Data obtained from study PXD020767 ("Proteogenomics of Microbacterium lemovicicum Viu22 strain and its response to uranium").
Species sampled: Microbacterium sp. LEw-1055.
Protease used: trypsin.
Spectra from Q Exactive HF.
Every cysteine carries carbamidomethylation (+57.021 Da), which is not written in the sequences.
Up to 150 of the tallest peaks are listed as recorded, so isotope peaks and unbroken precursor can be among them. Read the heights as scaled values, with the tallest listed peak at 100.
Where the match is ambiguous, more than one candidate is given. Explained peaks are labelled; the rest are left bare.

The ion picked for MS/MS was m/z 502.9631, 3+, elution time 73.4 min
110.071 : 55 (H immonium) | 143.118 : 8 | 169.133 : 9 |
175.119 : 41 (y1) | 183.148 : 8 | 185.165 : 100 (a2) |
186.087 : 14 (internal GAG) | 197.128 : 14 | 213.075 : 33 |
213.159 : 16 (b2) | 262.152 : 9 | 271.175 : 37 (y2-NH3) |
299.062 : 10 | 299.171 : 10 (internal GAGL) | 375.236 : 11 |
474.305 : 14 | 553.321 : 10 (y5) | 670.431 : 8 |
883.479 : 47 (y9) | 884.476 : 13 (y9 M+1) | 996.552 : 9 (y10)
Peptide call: IVGAGLLGSSVGHALR, 0.90
Modified residues: none
Formula: C66H115N21O19
Theoretical neutral mass: 1505.8678 Da
Precursor mass error: -0.2 ppm
Matched intensity: 74%
Cleavages seen: 5 of 15
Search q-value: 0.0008
Precursor neutral mass: 1505.867 Da